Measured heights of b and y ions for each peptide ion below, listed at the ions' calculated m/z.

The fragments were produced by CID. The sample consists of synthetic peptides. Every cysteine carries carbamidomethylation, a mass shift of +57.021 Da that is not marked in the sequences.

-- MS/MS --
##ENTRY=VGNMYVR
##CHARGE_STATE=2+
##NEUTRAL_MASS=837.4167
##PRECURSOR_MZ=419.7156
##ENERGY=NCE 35
    136.074(6) imm(Y)
    157.097(41) b2
    175.119(27) y1
    271.140(35) b3
    274.187(49) y2
    284.649(4) y4^2
    341.671(37) y5^2
    370.181(12) y6^2
    402.181(59) b4
    437.251(100) y3
    565.244(14) b5
    568.291(61) y4
    664.312(12) b6
    682.334(90) y5
    739.356(84) y6

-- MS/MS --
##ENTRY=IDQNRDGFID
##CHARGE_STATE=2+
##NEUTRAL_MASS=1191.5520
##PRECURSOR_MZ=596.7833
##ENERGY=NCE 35
    229.118(4) b2
    247.129(19) y2
    357.177(3) b3
    361.677(3) y6^2
    371.678(1) b6^2
    394.197(6) y3
    400.188(1) b7^2
    418.698(1) y7^2
    451.219(5) y4
    471.220(3) b4
    473.723(49) b8^2
    482.728(18) y8^2
    530.265(86) b9^2
    540.241(9) y9^2
    566.246(11) y5
    627.321(15) b5
    722.347(6) y6
    742.348(8) b6
    799.369(7) b7
    836.390(9) y7
    946.438(100) b8
    964.448(7) y8
    1059.522(2) b9
    1079.475(3) y9

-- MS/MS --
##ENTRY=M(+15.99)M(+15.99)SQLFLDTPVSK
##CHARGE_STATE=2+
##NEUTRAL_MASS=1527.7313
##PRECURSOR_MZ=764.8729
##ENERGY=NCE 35
    234.145(5) y2
    295.078(14) b2
    333.213(2) y3
    382.110(4) b3
    430.266(62) y4
    510.169(16) b4
    531.314(89) y5
    617.838(2) y11^2
    623.253(33) b5
    646.341(61) y6
    759.425(7) y7
    770.321(4) b6
    883.405(27) b7
    906.493(100) y8
    998.432(47) b8
    1019.577(54) y9
    1099.480(39) b9
    1147.636(23) y10
    1196.533(1) b10
    1234.668(50) y11
    1295.601(13) b11
    1381.703(3) y12
    1382.633(5) b12

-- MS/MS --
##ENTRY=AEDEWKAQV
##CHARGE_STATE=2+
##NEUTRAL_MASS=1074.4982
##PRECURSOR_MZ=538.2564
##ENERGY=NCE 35
    201.087(30) b2
    246.145(8) y2
    316.114(17) b3
    317.182(8) y3
    415.688(6) b7^2
    438.217(6) y7^2
    445.157(64) b4
    479.717(100) b8^2
    631.236(86) b5
    759.331(14) b6
    760.399(18) y6
    830.368(32) b7
    875.426(78) y7
    958.427(28) b8